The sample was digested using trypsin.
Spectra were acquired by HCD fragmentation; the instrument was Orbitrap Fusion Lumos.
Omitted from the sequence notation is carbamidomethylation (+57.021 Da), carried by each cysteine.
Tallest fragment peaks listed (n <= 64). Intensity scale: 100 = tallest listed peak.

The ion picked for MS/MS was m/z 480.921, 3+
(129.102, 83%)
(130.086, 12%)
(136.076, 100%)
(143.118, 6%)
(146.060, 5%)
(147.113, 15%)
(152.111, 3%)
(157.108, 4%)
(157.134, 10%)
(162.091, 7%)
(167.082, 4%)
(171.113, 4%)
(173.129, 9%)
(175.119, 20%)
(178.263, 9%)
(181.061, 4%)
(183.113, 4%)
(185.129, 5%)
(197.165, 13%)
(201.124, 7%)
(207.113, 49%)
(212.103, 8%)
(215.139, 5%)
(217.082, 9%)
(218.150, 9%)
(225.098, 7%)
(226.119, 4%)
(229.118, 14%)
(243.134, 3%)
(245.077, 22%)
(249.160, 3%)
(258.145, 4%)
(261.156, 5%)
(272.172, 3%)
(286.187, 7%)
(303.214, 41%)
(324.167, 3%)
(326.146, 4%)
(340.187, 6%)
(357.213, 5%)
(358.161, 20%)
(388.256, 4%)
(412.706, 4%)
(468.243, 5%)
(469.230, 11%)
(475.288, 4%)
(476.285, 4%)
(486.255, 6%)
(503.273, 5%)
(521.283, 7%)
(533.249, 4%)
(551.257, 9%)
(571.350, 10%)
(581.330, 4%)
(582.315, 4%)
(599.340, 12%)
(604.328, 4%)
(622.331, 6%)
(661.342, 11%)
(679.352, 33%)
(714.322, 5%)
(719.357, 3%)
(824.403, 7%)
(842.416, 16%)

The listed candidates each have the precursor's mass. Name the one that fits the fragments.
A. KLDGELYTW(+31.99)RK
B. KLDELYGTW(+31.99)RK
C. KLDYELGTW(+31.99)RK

Option B: KLDELYGTW(+31.99)RK.

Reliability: highly likely
Assigned peaks: 147.113 [y1+], 303.214 [y2+], 152.111 [y2++], 521.283 [y3+], 622.331 [y4+], 679.352 [y5+], 842.416 [y6+], 357.213 [b3+], 486.255 [b4+], 599.340 [b5+], 129.102 [y1-H2O+], 130.086 [y1-NH3+], 286.187 [y2-NH3+], 503.273 [y3-H2O+], 661.342 [y5-H2O+], 824.403 [y6-H2O+], 412.706 [y6-H2O++], 340.187 [b3-NH3+], 468.243 [b4-H2O+], 469.230 [b4-NH3+], 581.330 [b5-H2O+], 582.315 [b5-NH3+], 201.124 [int(LD-CO)], 215.139 [int(EL-CO)], 217.082 [int(DE-CO)], 229.118 [int(LD)], 243.134 [int(EL)], 245.077 [int(DE)], 358.161 [int(LDE)], 533.249 [int(GTW(+31.99)R)], 136.076 [imm(Y)]